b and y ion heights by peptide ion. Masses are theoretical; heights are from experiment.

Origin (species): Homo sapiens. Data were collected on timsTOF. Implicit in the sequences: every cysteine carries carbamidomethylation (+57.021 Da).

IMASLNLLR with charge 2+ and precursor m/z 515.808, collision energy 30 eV
403.201 216 b4
515.330 205 y4
628.414 191 y5
630.328 85 b6
715.446 396 y6
786.483 999 y7
917.524 786 y8

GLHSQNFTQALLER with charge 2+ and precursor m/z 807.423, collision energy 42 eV
308.172 999 b3
395.204 443 b4
523.262 688 b5
530.330 417 y4
601.367 344 y5
637.305 73 b6
729.425 582 y6
784.374 827 b7
830.473 470 y7
977.541 450 y8
1084.517 232 b10
1091.584 185 y9
1306.675 370 y11

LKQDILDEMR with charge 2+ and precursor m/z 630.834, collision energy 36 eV
242.186 114 b2
306.159 237 y2
370.245 361 b3
435.202 213 y3
485.272 583 b4
550.229 999 y4
598.356 134 b5
663.313 396 y5
776.397 425 y6
826.467 148 b7
891.424 742 y7
955.509 351 b8
1019.483 400 y8

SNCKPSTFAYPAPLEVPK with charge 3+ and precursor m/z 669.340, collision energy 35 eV
341.710 827 y6++
343.234 368 y3
377.229 55 y7++
425.755 999 y8++
461.708 405 b8++
497.227 374 b9++
507.287 631 y9++
585.361 221 y5
674.293 331 b6
682.413 564 y6
753.451 257 y7
775.340 306 b7
850.503 993 y8
902.969 313 y16++
922.409 319 b8
993.446 576 b9
1013.567 153 y9
1156.509 55 b10

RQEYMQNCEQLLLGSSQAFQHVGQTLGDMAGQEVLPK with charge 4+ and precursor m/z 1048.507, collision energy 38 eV
244.166 999 y2
357.250 296 y3
475.711 543 b7++
577.273 514 b4
585.361 267 y5
684.277 247 b10++
708.313 310 b5
740.819 107 b11++
770.441 475 y7
797.361 625 b12++
841.478 432 y8
853.903 306 b13++
882.414 242 b14++
925.930 330 b15++
969.446 572 b16++
972.518 437 y9
1087.545 577 y10
1127.568 247 y21++
1144.567 296 y11
1171.084 417 y22++
1206.557 461 b20++
1214.600 286 y23++
1239.488 204 b9
1299.653 223 y25++
1524.227 267 b26++

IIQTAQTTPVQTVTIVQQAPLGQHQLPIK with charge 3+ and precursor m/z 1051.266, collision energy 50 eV
355.234 424 b3
357.250 483 y3
470.334 477 y4
527.319 444 b5
598.392 477 y5
655.377 777 b6
735.451 548 y6
756.425 366 b7
778.949 679 y14++
920.531 255 y8
1050.102 405 y19++
1053.594 209 b10
1130.668 640 y10
1148.163 346 y21++
1198.687 999 y22++
1249.210 405 y23++
1348.758 313 y25++

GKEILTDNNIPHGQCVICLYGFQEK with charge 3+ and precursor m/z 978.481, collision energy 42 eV
315.166 488 b3
541.334 369 b5
608.304 619 y5
771.367 999 y6
974.974 999 y16++
1044.482 131 y8
1098.579 868 b10

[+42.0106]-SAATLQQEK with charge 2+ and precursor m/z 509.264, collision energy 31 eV
201.087 358 b2
373.172 666 b4
532.273 900 y4
614.314 999 b6
645.357 974 y5
742.373 839 b7
746.404 518 y6
817.441 950 y7
888.479 814 y8

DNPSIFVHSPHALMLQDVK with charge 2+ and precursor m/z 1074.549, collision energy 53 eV
361.208 641 y3
527.246 518 b5
674.314 407 b6
733.391 999 y6
846.475 456 y7
910.442 370 b8
1151.624 691 y10
1238.656 765 y11
1302.623 432 b12
1375.715 469 y12
1659.831 358 b15

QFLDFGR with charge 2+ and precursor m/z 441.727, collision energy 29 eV
379.209 675 y3
389.218 429 b3
494.236 981 y4
607.320 999 y5
754.388 529 y6